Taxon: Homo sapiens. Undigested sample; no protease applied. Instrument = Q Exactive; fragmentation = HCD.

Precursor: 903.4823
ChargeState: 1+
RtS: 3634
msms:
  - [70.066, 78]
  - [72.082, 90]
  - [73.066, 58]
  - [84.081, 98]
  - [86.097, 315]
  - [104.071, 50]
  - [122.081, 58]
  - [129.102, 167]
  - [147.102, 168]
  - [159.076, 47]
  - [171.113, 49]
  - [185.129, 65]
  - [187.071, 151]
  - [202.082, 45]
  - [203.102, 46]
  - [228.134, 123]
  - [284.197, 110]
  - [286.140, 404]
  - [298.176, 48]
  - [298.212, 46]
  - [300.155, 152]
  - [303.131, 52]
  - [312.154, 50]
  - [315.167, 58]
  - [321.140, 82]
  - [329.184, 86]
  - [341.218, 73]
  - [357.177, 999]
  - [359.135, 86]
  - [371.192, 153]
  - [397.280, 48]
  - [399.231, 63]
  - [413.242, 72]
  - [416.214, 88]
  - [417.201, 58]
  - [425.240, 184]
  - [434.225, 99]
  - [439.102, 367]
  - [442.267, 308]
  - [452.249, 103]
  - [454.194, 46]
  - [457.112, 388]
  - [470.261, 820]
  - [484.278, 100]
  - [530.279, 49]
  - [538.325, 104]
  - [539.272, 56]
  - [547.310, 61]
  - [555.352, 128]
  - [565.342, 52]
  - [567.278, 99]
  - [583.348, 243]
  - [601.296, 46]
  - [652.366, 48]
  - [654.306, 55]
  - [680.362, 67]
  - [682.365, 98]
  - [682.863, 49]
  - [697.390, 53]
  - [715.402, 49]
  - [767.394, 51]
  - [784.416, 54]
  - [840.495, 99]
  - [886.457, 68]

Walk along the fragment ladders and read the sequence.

Precursor at m/z 903.4823 and 1+, hence neutral mass 902.475 Da.

y series (read from the C-terminus; start 19.018, water plus a proton):
y? 321.140: +302.122 = a stretch of undetermined residues
y? 434.225: +113.085 = L/I
y? 547.310: +113.085 = L/I
MH+ - last y ion: 356.17 = a stretch of undetermined residues

b series, N-terminal end first, starting from the mass of a proton (1.007):
b? 187.071: +186.064 = a gap consistent with W, or A + D, or E + G
b? 286.140: +99.069 = V
b? 357.177: +71.037 = A
b? 470.261: +113.084 = L/I
b? 583.348: +113.087 = L/I
b? 697.390: +114.042 = N
b? 784.416: +87.026 = S
MH+ less water exceeds the last b ion by 101.06, corresponding to T

These singly charged ions give only part of the sequence: <gap 186.064>VALLNST. L stands for leucine or isoleucine, which have the same mass.

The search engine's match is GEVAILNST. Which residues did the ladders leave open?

Gap 186.064 -> GE (186.064)
Peptide mass: 902.471 Da (calculated).

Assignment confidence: almost certain
Annotated peaks: 321.140 = y3 +NST; 434.225 = y4 +L; 547.310 = y5 +I; 187.071 = b2 +GE; 286.140 = b3 +V; 357.177 = b4 +A; 470.261 = b5 +I; 583.348 = b6 +L; 697.390 = b7 +N; 784.416 = b8 +S; 303.131 = y3-H2O; 416.214 = y4-H2O; 417.201 = y4-NH3; 530.279 = y5-NH3; 452.249 = b5-H2O; 680.362 = b7-NH3; 767.394 = b8-NH3; 159.076 = a2; 329.184 = a4; 442.267 = a5; 555.352 = a6; 886.457 = prec-NH3; 171.113 = int(VA); 185.129 = int(AI); 202.082 = int(NS); 228.134 = int(LN); 284.197 = int(VAI); 298.212 = int(AIL); 300.155 = int(EVA); 315.167 = int(LNS); 341.218 = int(ILN); 397.280 = int(VAIL); 413.242 = int(EVAI); 72.082 = imm V; 86.097 = imm L/I